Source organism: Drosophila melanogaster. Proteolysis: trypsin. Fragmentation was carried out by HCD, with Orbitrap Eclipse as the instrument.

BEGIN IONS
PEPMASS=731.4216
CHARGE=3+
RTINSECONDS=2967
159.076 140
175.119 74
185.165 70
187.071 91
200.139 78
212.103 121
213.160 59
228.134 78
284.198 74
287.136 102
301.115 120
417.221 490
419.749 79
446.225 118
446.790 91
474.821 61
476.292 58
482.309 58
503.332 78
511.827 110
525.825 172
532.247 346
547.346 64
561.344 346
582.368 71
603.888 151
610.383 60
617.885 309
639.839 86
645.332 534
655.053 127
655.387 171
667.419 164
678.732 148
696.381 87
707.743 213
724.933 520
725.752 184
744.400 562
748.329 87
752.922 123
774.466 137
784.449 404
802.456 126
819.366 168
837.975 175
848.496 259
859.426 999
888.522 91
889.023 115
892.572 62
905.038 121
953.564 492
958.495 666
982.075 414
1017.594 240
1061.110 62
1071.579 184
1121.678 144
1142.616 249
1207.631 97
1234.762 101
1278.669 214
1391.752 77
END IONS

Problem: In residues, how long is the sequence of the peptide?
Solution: Peptide length = 21 residues.

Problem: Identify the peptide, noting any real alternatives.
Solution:
- ASAGPLKGRLVAIVDVIDQNR, probability 0.99

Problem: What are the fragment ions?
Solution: 159.076 = b2 | 175.119 = y1 | 185.165 = int. LV-CO | 212.103 = b3-H2O | 213.160 = int. LV | 284.198 = int. LVA | 287.136 = b4 | 417.221 = y3 | 419.749 = b9^2+ | 476.292 = b10^2+ | 525.825 = b11^2+ | 532.247 = y4 | 561.344 = b12^2+ | 617.885 = b13^2+ | 645.332 = y5 | 655.053 = y18^3+ | 655.387 = y18^3+ 13C | 667.419 = b14^2+ | 678.732 = y19^3+ | 707.743 = y20^3+ | 724.933 = b15^2+ | 725.752 = precursor-NH3^3+ | 744.400 = y6 | 774.466 = b16^2+ | 784.449 = y14^2+ | 848.496 = y15^2+ | 859.426 = y7 | 888.522 = b18^2+ | 889.023 = b18^2+ 13C | 905.038 = y16^2+ | 953.564 = y17^2+ | 958.495 = y8 | 982.075 = y18^2+ | 1017.594 = y19^2+ | 1061.110 = y20^2+ | 1071.579 = y9 | 1121.678 = b12 | 1142.616 = y10 | 1234.762 = b13